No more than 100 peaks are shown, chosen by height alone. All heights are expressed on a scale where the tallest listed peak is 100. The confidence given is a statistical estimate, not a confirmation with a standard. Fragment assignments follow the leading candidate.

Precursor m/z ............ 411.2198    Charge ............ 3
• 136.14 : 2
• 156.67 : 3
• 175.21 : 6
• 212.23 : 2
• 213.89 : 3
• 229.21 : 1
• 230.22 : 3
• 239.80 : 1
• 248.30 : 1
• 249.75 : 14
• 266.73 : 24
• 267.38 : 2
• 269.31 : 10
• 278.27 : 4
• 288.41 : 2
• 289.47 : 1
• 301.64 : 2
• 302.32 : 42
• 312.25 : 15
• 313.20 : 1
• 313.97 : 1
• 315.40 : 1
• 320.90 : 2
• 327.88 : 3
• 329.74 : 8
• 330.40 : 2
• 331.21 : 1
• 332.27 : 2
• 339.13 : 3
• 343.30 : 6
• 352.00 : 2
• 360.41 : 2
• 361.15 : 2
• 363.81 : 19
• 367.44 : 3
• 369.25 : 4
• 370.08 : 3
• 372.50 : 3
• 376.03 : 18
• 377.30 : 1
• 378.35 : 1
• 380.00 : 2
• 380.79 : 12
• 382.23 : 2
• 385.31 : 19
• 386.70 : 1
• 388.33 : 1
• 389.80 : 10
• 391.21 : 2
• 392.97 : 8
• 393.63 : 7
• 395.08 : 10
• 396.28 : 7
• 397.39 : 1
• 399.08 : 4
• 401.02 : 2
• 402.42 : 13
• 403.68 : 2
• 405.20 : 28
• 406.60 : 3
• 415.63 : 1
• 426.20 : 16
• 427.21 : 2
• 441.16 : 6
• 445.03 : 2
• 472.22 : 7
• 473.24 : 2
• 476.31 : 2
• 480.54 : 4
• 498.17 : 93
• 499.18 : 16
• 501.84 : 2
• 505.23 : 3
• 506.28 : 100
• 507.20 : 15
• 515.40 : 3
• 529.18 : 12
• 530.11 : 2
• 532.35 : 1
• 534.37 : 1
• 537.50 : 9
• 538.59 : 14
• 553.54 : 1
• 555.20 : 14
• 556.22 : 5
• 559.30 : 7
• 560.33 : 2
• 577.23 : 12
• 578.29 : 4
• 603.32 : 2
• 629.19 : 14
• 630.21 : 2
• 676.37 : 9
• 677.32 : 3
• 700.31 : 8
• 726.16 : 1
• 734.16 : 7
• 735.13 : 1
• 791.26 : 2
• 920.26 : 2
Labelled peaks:
175.21 y1 +R
312.25 y2 +H
441.16 y3 +E
498.17 y4 +G
249.75 y4^2+
629.19 y5 +M
363.81 y6^2+ +P
343.30 b1 +(tmt)-I
506.28 b2 +Y
302.32 b3^2+ +P
529.18 b7^2+
405.20 prec-18^3+
499.18 y4 isotope
507.20 b2 isotope
630.21 y5 isotope
Best hit: (tmt)-IYPMGEHR (99%)
Mods: a TMT 6/10/11-plex tag on the N-terminus
Molecular formula: C52[13C]4H87N14[15N]O14S
Error: -0.5 ppm
Bonds covered: 7 of 7
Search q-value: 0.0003
Protein: Secretogranin-1 (Chgb, P16014)
Neutral mass: 1230.638 Da
Order not fixed by the main ion series: none

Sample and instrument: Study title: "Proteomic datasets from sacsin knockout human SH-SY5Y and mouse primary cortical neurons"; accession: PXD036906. Taxonomy: Mus musculus. Digestion was done with trypsin. Spectra were acquired by CID fragmentation. The fragment scans are low resolution (about ±0.5 m/z).